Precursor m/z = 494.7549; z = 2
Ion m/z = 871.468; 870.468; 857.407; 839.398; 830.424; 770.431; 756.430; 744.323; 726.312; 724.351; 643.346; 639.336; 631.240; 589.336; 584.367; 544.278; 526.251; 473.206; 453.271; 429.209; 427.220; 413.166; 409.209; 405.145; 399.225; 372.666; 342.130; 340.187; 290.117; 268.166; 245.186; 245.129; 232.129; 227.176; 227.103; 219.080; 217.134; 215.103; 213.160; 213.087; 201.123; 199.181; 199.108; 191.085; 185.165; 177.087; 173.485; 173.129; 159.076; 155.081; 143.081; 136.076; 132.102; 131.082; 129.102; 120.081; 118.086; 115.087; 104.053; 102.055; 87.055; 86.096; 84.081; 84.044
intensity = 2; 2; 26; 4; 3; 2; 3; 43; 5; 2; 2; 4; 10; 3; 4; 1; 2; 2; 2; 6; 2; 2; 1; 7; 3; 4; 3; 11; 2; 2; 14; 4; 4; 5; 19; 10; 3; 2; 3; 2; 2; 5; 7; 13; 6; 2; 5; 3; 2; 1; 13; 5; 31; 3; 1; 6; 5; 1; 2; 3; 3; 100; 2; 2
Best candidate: SMADPELLL (near certain)
Chemical formula: C43H73N9O15S; Monoisotopic mass: 987.4947 Da; Precursor error: +0.6 ppm; Bonds covered: 6 of 8; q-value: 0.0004; From protein: Protein transport protein Sec31A (SEC31A, O94979); Position in protein: 269-277; Organism: Homo sapiens; Measured neutral mass: 987.495 Da; Residues the ladder does not order: S1-M2, P5-E6
Labelled peaks: {"imm(E-H2O)": 84.044, "imm(L/I)": 86.096, "imm(E)": 102.055, "imm(M)": 104.053, "y1": 132.102, "a2": 191.085, "int PE-CO": 199.108, "int DP": 213.087, "b2": 219.080, "int PE": 227.103, "y2-H2O": 227.176, "y2": 245.186, "b3": 290.117, "int PEL": 340.187, "int DPE": 342.130, "b4": 405.145, "int ADPE": 413.166, "int PELL": 453.271, "y5": 584.367, "b6": 631.240, "b7-H2O": 726.312, "b7": 744.323, "y7": 770.431, "b8-H2O": 839.398, "b8": 857.407}
Likely also present: VIGEPFLNV (2+), giving y1 118.086, b2 213.160, y2 232.129, b4 399.225, y5 589.336, b6 643.346, b7 756.430, b8 870.468

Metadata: The sample was obtained from Homo sapiens. Conditions of this sample: run type: fraction series; strain: SK-N-MC expressing HLA-A*02:01; material: cells; health: Ewing sarcoma; treatment: interferon gamma; dose: 100 IU/mL; time: 24 h; extract: HLA class I peptides (bb7.2 immunoprecipitation); fraction: 8. The peptides were measured without protease digestion. Measured on Orbitrap Fusion (HCD).